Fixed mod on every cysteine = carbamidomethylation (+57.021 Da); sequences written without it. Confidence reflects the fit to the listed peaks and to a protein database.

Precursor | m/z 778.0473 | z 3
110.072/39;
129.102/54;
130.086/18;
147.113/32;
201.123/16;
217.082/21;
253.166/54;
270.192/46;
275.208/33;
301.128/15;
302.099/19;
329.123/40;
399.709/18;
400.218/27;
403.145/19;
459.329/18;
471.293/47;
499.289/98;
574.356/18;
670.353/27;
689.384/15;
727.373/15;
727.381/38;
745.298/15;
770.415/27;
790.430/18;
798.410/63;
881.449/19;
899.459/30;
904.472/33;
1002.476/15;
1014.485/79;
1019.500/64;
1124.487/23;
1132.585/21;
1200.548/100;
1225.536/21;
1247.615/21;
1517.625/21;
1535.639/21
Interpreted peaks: 147.113 = y1 +K, 275.208 = y2 +K, 459.329 = y4 +AI, 574.356 = y5 +D, 689.384 = y6 +D, 790.430 = y7 +T, 904.472 = y8 +N, 1019.500 = y9 +D, 1132.585 = y10 +L, 1247.615 = y11 +D, 270.192 = b2 +IR, 670.353 = b6, 727.373 = b7 +G, 798.410 = b8 +A, 399.709 = b8^2, 899.459 = b9 +T, 1014.485 = b10 +D, 1200.548 = b12 +AD, 129.102 = y1-H2O, 130.086 = y1-NH3, 1002.476 = y9-NH3, 253.166 = b2-NH3, 881.449 = b9-H2O, 770.415 = a8, 217.082 = internal SE, 302.099 = internal DAD, 403.145 = internal TDAD
Likeliest peptide: IRPSSEGATDADLDNTDDAIKK (firm)
Calculated monoisotopic mass: 2331.1190 Da; Bond coverage: 16 of 21; Order not fixed by the main ion series: I1-R2, P3-E6, A19-I20

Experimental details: The study's record names Spodoptera frugiperda and Trichoplusia ni. Sample details: strain: Sf21; material: cells; extract: tryptic peptides, high pH reversed-phase prefractionated; method: MaxQuant Andromeda peak list, HCD FTMS. The digesting enzyme was trypsin. Charge deconvolution was applied to those fragments whose charge was readable.